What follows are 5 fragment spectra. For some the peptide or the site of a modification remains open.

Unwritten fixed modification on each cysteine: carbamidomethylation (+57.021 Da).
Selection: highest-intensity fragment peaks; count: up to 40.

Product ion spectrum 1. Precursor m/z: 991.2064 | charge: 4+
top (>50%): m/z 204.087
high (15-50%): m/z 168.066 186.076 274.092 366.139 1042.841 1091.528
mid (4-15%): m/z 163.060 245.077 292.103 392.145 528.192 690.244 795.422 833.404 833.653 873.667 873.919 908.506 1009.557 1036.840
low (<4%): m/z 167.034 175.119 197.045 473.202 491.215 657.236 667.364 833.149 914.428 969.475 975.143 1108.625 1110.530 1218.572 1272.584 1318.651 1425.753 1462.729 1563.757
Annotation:
175.119	y1 +R
667.364	y5
795.422	y7 +GA
908.506	y8 +L
1009.557	y9 +T
1108.625	y10 +V
245.077	b2 +ED
392.145	b3 +F
491.215	b4 +V
473.202	b4-H2O
168.066	ox HexNAc-2H2O
186.076	ox HexNAc-H2O
204.087	ox HexNAc
366.139	ox HexHexNAc
528.192	ox Hex2HexNAc
833.149	Y2⁴⁺
873.667	Y3⁴⁺
975.143	Y0³⁺
1042.841	Y1³⁺
1091.528	Y1+Fuc³⁺
1110.530	Y2³⁺
1218.572	Y4³⁺
1272.584	Y5³⁺
1563.757	Y1²⁺
833.404	Y2⁴⁺+i
833.653	Y2⁴⁺+2i
873.919	Y3⁴⁺+i
Interpretation: EDFVLTAAHCWGSNINVTLGAHNIQR plus an N-glycan near 1038 Da; its composition is open (very likely)

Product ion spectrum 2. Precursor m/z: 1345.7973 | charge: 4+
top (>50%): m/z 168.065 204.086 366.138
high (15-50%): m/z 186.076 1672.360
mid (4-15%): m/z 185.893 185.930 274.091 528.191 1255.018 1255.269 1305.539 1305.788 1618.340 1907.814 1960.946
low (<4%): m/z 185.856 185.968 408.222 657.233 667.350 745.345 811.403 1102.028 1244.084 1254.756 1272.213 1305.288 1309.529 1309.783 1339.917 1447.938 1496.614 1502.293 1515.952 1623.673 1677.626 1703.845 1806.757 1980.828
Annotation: nothing assigned
Interpretation: none found

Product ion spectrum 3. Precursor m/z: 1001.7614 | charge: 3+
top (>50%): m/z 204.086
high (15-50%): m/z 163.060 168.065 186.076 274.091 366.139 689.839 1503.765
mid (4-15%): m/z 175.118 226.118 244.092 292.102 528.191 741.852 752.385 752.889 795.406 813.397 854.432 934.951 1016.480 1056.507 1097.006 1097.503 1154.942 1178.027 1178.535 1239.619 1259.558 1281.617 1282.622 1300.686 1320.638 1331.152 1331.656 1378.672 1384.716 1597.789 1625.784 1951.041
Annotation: nothing assigned
Interpretation: unassigned

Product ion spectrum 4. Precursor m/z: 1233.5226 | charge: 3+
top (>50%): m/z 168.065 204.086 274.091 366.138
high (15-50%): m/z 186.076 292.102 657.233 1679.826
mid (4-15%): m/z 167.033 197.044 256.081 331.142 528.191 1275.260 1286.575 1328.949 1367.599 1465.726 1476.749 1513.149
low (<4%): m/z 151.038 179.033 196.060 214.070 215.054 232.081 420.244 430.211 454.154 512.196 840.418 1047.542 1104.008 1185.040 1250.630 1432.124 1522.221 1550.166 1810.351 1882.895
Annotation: nothing assigned
Interpretation: none found

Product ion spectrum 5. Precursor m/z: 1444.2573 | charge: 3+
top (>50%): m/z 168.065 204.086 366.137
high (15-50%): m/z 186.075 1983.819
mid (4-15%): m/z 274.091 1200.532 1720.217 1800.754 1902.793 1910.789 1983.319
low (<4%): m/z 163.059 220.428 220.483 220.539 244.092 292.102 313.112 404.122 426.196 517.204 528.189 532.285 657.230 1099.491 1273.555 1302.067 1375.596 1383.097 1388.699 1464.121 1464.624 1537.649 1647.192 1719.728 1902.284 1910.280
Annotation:
532.285	y4
244.092	b2 +DQ
404.122	b3 +C
517.204	b4 +I
168.065	ox HexNAc-2H2O
186.075	ox HexNAc-H2O
204.086	ox HexNAc
366.137	ox HexHexNAc
528.189	ox Hex2HexNAc
1200.532	Y1²⁺
1273.555	Y1+Fuc²⁺
1302.067	Y2²⁺
1383.097	Y3²⁺
1464.121	Y4²⁺
1464.624	Y4²⁺+i
Interpretation: DQCIVDDITYNVNDTFHK, glycosylated (about 2134 Da of glycan, composition uncertain) (very likely)

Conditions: The digestion used trypsin. The spectra were recorded with HCD fragmentation.